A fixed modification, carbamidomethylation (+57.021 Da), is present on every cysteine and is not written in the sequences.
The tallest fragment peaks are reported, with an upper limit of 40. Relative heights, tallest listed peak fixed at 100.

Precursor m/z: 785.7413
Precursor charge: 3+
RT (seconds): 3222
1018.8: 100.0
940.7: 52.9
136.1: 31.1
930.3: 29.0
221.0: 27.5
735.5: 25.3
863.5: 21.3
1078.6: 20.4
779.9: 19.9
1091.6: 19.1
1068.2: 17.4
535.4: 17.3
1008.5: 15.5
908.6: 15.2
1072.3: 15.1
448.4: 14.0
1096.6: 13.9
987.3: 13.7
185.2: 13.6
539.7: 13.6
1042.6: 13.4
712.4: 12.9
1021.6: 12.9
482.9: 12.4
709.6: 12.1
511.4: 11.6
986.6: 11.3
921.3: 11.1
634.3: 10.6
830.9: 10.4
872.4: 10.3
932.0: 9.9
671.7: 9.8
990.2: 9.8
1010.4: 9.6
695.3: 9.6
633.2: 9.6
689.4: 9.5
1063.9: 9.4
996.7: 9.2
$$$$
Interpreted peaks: 535.4 = y4+, 634.3 = y5+, 735.5 = y6+, 863.5 = y7+, 482.9 = y8++, 1021.6 = y9+, 511.4 = y9++, 1078.6 = y10+, 633.2 = y11++, 940.7 = y17++, 990.2 = y18++, 1018.8 = y19++, 1068.2 = y20++, 712.4 = y20+++, 1096.6 = y21++, 221.0 = b2+, 689.4 = b7+, 1091.6 = b11+, 779.9 = precursor-H2O+++, 136.1 = imm(Y)
Proposed sequence: YGVGVGRPGFTWGGTQTVTMKR
Confidence: 99%
Runners-up: none
Molecular formula: C105H163N31O29S
Error: +2.8 ppm
Cleavages seen: 14 of 21
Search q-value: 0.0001
Protein match: L,D-transpeptidase (KEC54_14920, A0A2N9AQX6)
Taxon: Methylorubrum extorquens
Residues whose order the peaks leave open: G6-R7, P8-T11, T19-R22

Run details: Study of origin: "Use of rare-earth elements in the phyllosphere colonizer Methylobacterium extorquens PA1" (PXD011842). Source species: Methylorubrum extorquens PA1. Experimental condition: strain: PA1; material: bacterial cells. The protease used was trypsin. The instrument in this experiment was Orbitrap Fusion; ions were fragmented by HCD. Fragment m/z values are accurate only to about 0.5.